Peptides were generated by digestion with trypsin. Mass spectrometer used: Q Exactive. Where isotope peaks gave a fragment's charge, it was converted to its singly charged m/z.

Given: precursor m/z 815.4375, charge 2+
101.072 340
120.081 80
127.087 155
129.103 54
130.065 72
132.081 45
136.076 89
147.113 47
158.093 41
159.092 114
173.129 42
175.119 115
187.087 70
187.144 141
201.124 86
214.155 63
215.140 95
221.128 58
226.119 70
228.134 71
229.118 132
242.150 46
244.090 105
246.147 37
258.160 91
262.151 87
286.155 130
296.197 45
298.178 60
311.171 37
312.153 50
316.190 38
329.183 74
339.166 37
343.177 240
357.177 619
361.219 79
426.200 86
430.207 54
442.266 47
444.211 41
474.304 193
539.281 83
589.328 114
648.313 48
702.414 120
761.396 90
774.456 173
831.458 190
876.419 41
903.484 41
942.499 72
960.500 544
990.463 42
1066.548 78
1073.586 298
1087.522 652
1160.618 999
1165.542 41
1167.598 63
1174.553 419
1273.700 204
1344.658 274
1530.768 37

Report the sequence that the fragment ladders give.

With a charge of 2+, the precursor at m/z 815.4375 amounts to 1628.860 Da as a neutral molecule.

y-ion series, C-terminus onward, starting at 19.018 (water plus a proton):
y1 175.119: +156.101 = R
y2 262.151: +87.032 = S
y3 361.219: +99.068 = V
y4 474.304: +113.085 = L/I
y5 589.328: +115.024 = D
y6 702.414: +113.086 = L/I
y7 831.458: +129.044 = E
y8 960.500: +129.042 = E
y9 1073.586: +113.086 = L/I
y10 1160.618: +87.032 = S
y11 1273.700: +113.082 = L/I
From the last y ion to the intact peptide (MH+): 356.17 = a gap, left open

The b series is read from the N-terminus and starts from a proton (1.007):
b2 229.118: +228.111 = a gap consistent with D + L/I, or E + V, or M + P
b3 357.177: +128.059 = Q

What the steps support is [228.111 Da]QLSLEELDLVSR; they leave the rest open. L = Leu or Ile.

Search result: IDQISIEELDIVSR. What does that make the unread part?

The gap of 228.111 is ID, calculated 228.111.
The whole peptide comes to 1628.862 Da, against 1628.860 measured.

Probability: 99%
What each peak is: y10 at 1160.618; b3 at 357.177; y8 at 960.500; imm(Q) at 101.072; y9 at 1073.586; y11 at 1273.700; y4 at 474.304; y7 at 831.458; b2 at 229.118; y6 at 702.414; y1 at 175.119; y5 at 589.328; y2 at 262.151; a2 at 201.124; b5-H2O at 539.281; y3 at 361.219; a3 at 329.183; int. QI-CO at 214.155; int. QISI at 442.266; int. QI at 242.150; y1-NH3 at 158.093; int. DQIS at 444.211; b3-H2O at 339.166